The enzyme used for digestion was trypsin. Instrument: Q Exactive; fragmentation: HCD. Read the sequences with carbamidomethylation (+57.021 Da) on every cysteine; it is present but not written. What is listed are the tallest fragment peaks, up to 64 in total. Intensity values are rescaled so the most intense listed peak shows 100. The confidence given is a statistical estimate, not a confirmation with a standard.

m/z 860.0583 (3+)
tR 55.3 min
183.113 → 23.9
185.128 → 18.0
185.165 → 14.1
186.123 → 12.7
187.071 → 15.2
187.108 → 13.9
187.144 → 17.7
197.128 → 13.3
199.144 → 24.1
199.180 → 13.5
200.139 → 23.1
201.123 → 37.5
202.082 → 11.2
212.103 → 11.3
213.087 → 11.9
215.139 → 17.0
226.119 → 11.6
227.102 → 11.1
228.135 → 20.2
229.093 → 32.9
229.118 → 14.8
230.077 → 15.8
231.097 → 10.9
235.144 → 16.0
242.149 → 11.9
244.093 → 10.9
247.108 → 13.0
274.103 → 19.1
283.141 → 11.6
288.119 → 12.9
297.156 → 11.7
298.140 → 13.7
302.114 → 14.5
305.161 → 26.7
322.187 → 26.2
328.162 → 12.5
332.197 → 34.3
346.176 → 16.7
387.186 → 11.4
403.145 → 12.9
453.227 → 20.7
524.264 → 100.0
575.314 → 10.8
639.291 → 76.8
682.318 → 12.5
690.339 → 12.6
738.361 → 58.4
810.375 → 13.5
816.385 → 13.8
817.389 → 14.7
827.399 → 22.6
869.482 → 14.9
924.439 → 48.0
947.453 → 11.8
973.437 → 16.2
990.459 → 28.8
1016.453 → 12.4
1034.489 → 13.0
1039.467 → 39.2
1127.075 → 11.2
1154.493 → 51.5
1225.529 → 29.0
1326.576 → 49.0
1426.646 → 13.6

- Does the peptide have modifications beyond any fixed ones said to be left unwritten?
  The answer is no.

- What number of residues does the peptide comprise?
  The peptide is 22 residues long.

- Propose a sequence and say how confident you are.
  VVSNNGQQYYVTADDWVDAMFR (0.99)

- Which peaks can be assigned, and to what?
  322.187 y2+, 453.227 y3+, 524.264 y4+, 639.291 y5+, 738.361 y6+, 924.439 y7+, 1039.467 y8+, 1154.493 y9+, 1225.529 y10+, 1326.576 y11+, 199.144 b2+, 827.399 b8+, 990.459 b9+, 305.161 y2-NH3+, 682.318 b7-NH3+, 810.375 b8-NH3+, 973.437 b9-NH3+, 183.113 int. VT-H2O, 187.071 int. AD, 187.108 int. VS, 201.123 int. VT, 202.082 int. SN, 229.093 int. NN, 288.119 int. TAD, 302.114 int. DW, 387.186 int. VTAD, 403.145 int. TADD

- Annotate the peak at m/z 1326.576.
  The peak at m/z 1326.576 belongs to y11+, i.e. the last 11 residues (TADDWVDAMFR), charge 1+.